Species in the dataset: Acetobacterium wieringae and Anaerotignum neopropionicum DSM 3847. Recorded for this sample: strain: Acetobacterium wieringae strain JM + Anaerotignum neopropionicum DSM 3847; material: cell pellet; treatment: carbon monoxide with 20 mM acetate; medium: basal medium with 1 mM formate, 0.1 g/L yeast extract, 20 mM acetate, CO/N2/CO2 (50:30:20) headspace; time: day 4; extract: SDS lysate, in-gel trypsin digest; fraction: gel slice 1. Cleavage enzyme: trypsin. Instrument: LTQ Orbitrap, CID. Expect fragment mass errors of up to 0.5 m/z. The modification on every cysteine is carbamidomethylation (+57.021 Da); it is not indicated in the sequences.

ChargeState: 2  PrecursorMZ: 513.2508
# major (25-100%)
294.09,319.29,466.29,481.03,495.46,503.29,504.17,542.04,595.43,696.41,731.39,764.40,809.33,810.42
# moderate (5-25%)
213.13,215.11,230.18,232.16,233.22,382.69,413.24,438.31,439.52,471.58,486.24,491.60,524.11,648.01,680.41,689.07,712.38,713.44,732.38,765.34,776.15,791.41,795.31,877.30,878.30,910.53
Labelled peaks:
ion	m/z
y2 +GR	232.16
y3 +S	319.29
y4 +F	466.29
y5 +E	595.43
y6 +T	696.41
y7 +I	809.33
b4-H2O	413.24
precursor-H2O++	504.17
y7 isotope	810.42
Top hit: ESITEFSGR
Chance of being right: 0.55
Competing matches: ETVTEFSGR - 0.30
The evidence is split between these peptides.